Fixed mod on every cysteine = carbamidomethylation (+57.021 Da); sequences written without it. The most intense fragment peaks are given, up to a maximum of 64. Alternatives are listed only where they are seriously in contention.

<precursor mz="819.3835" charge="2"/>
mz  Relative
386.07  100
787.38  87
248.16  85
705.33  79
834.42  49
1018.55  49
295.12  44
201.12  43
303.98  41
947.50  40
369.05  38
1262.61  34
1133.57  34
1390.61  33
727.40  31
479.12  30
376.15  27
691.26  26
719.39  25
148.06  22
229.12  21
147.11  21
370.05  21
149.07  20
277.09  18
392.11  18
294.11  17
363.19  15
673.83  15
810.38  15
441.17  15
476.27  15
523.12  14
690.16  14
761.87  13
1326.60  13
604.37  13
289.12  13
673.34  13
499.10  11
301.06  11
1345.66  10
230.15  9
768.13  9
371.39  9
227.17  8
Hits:
  DIM[Oxidation]EDAIDDKLDTK: 99%
Modified residues: oxidation on M3
Formula: C67H112N16O29S
Precursor error: +1.4 ppm
Matched intensity: 61%
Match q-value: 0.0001
Protein's organism: Danio rerio
Observed mass: 1636.752 Da
Order not fixed by the main ion series: none
Peak assignments:
| m/z | ion |
|---|---|
| 787.38 | p-CH4SO²⁺ |
| 248.16 | y2 |
| 705.33 | y12²⁺ |
| 834.42 | y7 |
| 1018.55 | y9 |
| 201.12 | a2 |
| 947.50 | y8 |
| 1262.61 | y11 |
| 1133.57 | y10 |
| 1390.61 | b12 |
| 376.15 | b3 |
| 691.26 | b6 |
| 719.39 | y6 |
| 229.12 | b2 |
| 147.11 | y1 |
| 277.09 | int(M[Oxidation]E) |
| 392.11 | int(M[Oxidation]ED) |
| 363.19 | y3 |
| 810.38 | p-H2O²⁺ |
| 476.27 | y4 |
| 761.87 | y13²⁺ |
| 1326.60 | b12-CH4SO |
| 604.37 | y5 |
| 230.15 | y2-H2O |

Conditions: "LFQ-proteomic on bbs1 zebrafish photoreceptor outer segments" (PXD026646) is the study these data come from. organism=Danio rerio. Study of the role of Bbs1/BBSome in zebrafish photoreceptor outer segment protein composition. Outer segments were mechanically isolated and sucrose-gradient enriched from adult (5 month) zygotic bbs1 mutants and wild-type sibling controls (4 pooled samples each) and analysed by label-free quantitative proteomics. Recorded for this sample: material: photoreceptor outer segments (retina); genotype: bbs1 knockout; time: adult, 5 months; extract: sucrose gradient enriched outer segments. The proteins underwent trypsin digestion. Instrument: Q Exactive HF, HCD.